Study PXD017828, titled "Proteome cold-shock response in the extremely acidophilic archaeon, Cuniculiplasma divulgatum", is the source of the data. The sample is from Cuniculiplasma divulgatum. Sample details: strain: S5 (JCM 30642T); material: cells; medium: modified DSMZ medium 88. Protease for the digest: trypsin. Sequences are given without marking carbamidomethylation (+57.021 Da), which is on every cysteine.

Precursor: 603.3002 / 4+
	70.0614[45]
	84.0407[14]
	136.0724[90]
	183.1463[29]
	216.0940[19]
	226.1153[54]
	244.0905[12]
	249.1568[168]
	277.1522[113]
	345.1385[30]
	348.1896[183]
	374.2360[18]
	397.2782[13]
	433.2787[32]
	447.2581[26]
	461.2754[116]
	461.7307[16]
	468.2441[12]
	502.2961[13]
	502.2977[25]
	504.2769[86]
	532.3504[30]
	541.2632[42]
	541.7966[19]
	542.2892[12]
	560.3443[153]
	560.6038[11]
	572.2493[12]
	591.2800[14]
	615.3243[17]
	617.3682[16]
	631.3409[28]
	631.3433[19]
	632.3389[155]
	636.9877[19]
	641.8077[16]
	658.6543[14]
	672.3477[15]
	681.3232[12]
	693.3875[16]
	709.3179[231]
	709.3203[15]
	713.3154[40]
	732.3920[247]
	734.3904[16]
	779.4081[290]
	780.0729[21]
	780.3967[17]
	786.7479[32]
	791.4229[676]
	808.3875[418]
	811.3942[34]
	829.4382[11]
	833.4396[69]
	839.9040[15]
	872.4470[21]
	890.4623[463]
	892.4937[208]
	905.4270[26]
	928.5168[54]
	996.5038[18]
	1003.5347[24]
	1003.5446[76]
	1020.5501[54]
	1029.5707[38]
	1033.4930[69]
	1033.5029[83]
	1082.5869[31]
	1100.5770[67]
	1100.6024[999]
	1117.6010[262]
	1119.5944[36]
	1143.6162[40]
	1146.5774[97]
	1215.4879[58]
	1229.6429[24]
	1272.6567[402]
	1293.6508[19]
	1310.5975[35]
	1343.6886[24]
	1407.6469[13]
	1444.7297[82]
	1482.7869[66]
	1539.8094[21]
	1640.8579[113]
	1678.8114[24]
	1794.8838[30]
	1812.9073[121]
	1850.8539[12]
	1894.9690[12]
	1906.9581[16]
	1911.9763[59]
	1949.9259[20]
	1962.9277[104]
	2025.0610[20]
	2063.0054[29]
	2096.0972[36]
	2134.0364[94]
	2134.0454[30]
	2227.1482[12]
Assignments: no ion series assigned
Hits: unidentified